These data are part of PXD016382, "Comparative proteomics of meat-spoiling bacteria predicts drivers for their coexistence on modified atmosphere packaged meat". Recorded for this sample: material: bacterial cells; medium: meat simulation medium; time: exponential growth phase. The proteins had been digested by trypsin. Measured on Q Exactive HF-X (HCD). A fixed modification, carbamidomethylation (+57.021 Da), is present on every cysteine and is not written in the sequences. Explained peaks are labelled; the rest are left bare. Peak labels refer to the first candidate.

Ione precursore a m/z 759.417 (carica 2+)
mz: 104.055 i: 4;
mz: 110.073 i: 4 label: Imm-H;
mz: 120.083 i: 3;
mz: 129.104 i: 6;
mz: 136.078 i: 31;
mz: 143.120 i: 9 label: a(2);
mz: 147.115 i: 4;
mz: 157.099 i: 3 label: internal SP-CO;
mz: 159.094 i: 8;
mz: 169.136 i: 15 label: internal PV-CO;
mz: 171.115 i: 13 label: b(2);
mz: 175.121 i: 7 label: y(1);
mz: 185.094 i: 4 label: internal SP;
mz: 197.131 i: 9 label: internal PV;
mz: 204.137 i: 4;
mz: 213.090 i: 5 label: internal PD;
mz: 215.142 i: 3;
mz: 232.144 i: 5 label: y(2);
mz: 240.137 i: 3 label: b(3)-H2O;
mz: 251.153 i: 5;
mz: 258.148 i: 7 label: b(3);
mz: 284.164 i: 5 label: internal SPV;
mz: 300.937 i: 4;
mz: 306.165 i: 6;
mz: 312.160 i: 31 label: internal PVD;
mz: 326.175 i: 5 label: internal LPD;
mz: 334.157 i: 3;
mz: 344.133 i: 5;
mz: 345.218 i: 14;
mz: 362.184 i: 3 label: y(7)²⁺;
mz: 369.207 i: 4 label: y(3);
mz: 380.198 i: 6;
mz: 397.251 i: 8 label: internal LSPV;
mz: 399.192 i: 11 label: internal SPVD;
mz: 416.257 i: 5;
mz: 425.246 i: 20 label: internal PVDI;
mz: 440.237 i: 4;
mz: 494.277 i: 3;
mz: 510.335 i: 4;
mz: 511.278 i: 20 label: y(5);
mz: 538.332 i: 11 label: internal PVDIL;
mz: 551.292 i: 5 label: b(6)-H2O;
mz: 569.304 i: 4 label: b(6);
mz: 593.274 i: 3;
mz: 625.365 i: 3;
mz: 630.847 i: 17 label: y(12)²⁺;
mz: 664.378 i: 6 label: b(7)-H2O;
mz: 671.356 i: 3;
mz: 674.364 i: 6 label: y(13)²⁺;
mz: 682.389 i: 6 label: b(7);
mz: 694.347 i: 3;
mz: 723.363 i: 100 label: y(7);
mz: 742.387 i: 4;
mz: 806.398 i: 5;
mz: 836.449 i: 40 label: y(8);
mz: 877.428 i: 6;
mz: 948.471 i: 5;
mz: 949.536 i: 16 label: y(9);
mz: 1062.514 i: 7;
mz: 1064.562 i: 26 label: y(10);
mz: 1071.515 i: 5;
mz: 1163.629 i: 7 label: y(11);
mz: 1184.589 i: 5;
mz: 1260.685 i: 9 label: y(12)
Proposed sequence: GLSPVDILPDAAHGR - very strong
Modifications: none | Chemical formula: C66H108N20O21 | Intensity explained: 72% | Neutral mass: 1516.819 Da | Residues whose order the peaks leave open: G1-L2, P9-D10